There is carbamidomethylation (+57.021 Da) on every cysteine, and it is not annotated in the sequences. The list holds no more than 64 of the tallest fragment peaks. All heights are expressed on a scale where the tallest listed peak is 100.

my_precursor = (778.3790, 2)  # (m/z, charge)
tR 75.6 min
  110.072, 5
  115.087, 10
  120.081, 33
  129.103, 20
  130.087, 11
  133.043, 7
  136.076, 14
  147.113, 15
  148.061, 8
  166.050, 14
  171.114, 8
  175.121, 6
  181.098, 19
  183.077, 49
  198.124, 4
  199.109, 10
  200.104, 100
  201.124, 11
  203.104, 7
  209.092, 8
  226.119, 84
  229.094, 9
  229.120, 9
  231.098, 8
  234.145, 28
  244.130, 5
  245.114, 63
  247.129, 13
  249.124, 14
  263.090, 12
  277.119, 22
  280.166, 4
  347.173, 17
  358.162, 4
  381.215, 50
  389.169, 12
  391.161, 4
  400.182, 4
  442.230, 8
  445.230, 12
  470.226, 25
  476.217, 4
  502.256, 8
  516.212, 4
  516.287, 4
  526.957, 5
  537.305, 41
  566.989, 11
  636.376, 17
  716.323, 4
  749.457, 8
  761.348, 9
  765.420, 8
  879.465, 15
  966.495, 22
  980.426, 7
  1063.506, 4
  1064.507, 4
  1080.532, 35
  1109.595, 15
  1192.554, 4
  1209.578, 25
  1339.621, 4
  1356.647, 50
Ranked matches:
1. AQFENSNEVGVFSK (99%)
PTMs: none; Monoisotopic mass: 1554.7314 Da; Matched intensity: 58%; Cleavages seen: 11 of 13; Source protein: Eukaryotic translation initiation factor 6 (EIF6, A7RHF7); Organism: Nematostella vectensis
Assigned peaks:
  110.072, 5 ?
  115.087, 10 ?
  120.081, 33 immonium F
  129.103, 20 y1-H2O+
  130.087, 11 y1-NH3+
  133.043, 7 ?
  136.076, 14 ?
  147.113, 15 y1+
  148.061, 8 ?
  166.050, 14 ?
  171.114, 8 ?
  175.121, 6 ?
  181.098, 19 ?
  183.077, 49 b2-NH3+
  198.124, 4 ?
  199.109, 10 ?
  200.104, 100 b2+
  201.124, 11 internal EV-CO
  203.104, 7 ?
  209.092, 8 ?
  226.119, 84 ?
  229.094, 9 ?
  229.120, 9 internal EV
  231.098, 8 ?
  234.145, 28 y2+
  244.130, 5 ?
  245.114, 63 ?
  247.129, 13 ?
  249.124, 14 internal FE-CO
  263.090, 12 ?
  277.119, 22 internal FE
  280.166, 4 ?
  347.173, 17 b3+
  358.162, 4 ?
  381.215, 50 y3+
  389.169, 12 ?
  391.161, 4 internal FEN
  400.182, 4 internal NEVG
  442.230, 8 ?
  445.230, 12 ?
  470.226, 25 ?
  476.217, 4 b4+
  502.256, 8 ?
  516.212, 4 ?
  516.287, 4 ?
  526.957, 5 ?
  537.305, 41 y5+
  566.989, 11 ?
  636.376, 17 y6+
  716.323, 4 ?
  749.457, 8 ?
  761.348, 9 ?
  765.420, 8 y7+
  879.465, 15 y8+
  966.495, 22 y9+
  980.426, 7 ?
  1063.506, 4 y10-NH3+
  1064.507, 4 y10-NH3+ 13C
  1080.532, 35 y10+
  1109.595, 15 ?
  1192.554, 4 y11-NH3+
  1209.578, 25 y11+
  1339.621, 4 y12-NH3+
  1356.647, 50 y12+

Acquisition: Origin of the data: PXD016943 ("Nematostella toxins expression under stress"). Sample species: Nematostella vectensis. Sample conditions: material: whole polyps (3 females pooled); strain: North Carolina population; treatment: control (20 °C, normal conditions). Proteolysis was carried out with trypsin. Setup: Q Exactive, HCD.